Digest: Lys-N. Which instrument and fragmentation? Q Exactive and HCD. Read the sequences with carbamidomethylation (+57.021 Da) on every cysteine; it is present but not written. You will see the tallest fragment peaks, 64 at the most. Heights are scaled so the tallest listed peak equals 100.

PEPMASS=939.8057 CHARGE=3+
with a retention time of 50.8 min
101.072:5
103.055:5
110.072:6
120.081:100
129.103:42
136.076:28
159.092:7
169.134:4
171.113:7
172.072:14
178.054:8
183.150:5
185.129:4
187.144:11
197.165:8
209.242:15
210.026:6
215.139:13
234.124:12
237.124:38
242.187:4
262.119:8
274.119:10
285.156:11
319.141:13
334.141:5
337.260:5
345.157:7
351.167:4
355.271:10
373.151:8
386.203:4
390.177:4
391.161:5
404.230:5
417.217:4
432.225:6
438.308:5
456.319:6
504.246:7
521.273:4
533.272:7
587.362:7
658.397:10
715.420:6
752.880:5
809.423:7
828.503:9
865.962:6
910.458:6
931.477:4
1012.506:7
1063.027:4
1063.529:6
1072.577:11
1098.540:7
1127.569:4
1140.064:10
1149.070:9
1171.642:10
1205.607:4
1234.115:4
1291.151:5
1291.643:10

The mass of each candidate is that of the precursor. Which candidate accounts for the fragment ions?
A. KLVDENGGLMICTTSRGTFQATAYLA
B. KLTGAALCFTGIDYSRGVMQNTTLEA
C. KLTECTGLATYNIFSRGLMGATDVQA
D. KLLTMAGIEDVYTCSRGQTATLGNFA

Candidate D: KLLTMAGIEDVYTCSRGQTATLGNFA.

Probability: 99%
Fragment matches: imm Q 101.072; imm F 120.081; imm Y 136.076; b3-H2O^2 169.134; internal-GI 171.113; internal-GN 172.072; internal-LT-CO 187.144; internal-LT 215.139; internal-NF-CO 234.124; y2 237.124; b2 242.187; internal-NF 262.119; internal-LGN 285.156; internal-GNF 319.141; y3-NH3 334.141; b3-H2O 337.260; y3 351.167; b3 355.271; internal-TLGN 386.203; y4-H2O 390.177; y4-NH3 391.161; internal-LTMA 417.217; internal-LGNF 432.225; b4-H2O 438.308; b4 456.319; y5-NH3 504.246; y5 521.273; b5 587.362; b6 658.397; b7 715.420; b8 828.503; b18^2 1012.506; b19^2 1063.027; b19^2+i 1063.529; b10 1072.577; b20^2 1098.540; b21-H2O^2 1140.064; b21^2 1149.070; b11 1171.642; b22^2 1205.607; b23^2 1234.115; b24^2 1291.151; b24^2+i 1291.643